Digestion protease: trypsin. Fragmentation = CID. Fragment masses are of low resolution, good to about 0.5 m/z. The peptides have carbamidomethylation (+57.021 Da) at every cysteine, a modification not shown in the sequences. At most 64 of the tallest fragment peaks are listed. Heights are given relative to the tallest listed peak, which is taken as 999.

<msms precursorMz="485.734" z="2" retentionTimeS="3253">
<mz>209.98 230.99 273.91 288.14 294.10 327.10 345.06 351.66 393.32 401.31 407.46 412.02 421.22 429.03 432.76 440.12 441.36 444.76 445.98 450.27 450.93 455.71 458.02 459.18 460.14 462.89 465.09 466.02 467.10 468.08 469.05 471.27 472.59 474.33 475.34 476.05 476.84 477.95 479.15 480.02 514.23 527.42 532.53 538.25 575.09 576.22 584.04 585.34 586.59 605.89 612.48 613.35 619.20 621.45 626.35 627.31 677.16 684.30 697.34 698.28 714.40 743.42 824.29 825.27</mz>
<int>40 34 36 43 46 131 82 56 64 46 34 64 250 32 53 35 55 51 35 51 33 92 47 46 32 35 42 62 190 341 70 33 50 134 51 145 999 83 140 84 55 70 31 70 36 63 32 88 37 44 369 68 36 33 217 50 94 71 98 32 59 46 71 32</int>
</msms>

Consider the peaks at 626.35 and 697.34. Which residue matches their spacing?
The gap is 70.99, which matches alanine (A), residue mass 71.04.

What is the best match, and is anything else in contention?
[Acetyl]-SGSAFNAFK
Confidence: firm

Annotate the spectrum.
y2 = 294.10, y4 = 479.15, y5 = 626.35, y6 = 697.34, y8^2+ = 421.22, b4 = 345.06, b7 = 677.16, b4-18 = 327.10, prec-18^2+ = 476.84, y5 iso1 = 627.31, y6 iso1 = 698.28

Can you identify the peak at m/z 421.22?
The ion y8^2+ gives the peak at m/z 421.22; it corresponds to the last 8 residues (GSAFNAFK), charge 2+.

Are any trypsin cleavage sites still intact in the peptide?
No missed cleavages.

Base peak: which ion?
That's prec-18^2+ at m/z 476.84, in other words the whole peptide after loss of water.

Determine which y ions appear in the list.
y2, y4, y5, y6 and y8.